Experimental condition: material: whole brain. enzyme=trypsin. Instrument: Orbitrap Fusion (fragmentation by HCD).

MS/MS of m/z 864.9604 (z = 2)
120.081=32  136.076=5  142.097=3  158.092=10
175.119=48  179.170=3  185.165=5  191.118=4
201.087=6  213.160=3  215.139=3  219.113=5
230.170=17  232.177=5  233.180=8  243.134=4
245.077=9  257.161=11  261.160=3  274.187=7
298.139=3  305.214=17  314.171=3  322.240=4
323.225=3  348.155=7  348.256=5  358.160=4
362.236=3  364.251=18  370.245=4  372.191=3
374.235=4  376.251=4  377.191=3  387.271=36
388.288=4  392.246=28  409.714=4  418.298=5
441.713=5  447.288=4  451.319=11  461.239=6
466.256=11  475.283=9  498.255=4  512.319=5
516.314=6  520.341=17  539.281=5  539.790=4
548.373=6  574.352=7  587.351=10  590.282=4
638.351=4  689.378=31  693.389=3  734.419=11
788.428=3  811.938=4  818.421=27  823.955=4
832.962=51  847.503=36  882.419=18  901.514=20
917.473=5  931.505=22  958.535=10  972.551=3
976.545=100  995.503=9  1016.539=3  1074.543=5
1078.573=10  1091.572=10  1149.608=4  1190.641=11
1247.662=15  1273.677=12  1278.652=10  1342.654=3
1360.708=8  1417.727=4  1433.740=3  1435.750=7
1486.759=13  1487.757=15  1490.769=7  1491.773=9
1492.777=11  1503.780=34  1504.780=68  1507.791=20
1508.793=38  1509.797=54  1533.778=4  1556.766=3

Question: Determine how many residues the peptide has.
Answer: Residues: 12.

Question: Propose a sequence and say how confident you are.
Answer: {"(tmtpro)-SM(ox)VDELFAEIVR": 0.99}

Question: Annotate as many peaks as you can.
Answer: imm F 120.081, y1-NH3 158.092, y1 175.119, y2-NH3 257.161, y2 274.187, whole tag 305.214, int AEI 314.171, int FAE 348.155, int DEL 358.160, a1 364.251, y3-NH3 370.245, y3 387.271, b1 392.246, int ELFA 461.239, b2-CH4SO 475.283, y4 516.314, b2 539.281, b3-CH4SO 574.352, y5 587.351, b3 638.351, b4-CH4SO 689.378, y6 734.419, b5-CH4SO 818.421, prec-CH4SO 2+ 832.962, y7 847.503, b5 882.419, b6-CH4SO 931.505, y8-H2O 958.535, y8 976.545, b6 995.503, y9-NH3 1074.543, b7-CH4SO 1078.573, y9 1091.572, b8-CH4SO 1149.608, y10 1190.641, y11-CH4SO 1273.677, b9-CH4SO 1278.652, b9 1342.654